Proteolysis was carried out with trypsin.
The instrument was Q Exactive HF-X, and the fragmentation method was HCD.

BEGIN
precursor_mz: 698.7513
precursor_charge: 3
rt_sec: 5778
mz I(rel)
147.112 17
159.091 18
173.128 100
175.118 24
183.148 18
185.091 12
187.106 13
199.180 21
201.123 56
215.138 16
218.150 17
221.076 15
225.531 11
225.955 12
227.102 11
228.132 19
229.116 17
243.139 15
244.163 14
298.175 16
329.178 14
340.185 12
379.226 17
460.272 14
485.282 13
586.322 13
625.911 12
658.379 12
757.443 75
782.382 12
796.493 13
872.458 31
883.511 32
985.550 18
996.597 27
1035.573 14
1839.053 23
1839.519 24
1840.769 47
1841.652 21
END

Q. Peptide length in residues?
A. The peptide is 19 residues long.

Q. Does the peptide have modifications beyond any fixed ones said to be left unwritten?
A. Modifications to report: none.

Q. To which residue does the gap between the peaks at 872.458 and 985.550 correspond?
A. The distance between the peaks is 113.092, which fits the residue mass of leucine or isoleucine (L/I), 113.084.

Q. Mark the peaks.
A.
* 147.112 = y1
* 218.150 = y2
* 460.272 = y4
* 757.443 = y7
* 379.226 = y7^2
* 872.458 = y8
* 985.550 = y9
* 201.123 = b2
* 883.511 = b8
* 996.597 = b9
* 329.178 = y3-18
* 173.128 = a2
* 185.091 = int PS
* 228.132 = int LN
* 229.116 = int ID
* 298.175 = int PSI

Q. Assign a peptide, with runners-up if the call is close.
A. SLIDLNKVILLDPSIIEAK (confidence 0.99)

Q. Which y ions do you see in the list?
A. y1, y2, y4, y7, y8 and y9.

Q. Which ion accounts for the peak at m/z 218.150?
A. m/z 218.150 corresponds to y2, i.e. the last 2 residues (AK), charge 1+.

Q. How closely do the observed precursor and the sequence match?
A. m/z (calc) = 698.7522; error = -1.3 ppm.

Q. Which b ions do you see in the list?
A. b2, b8 and b9.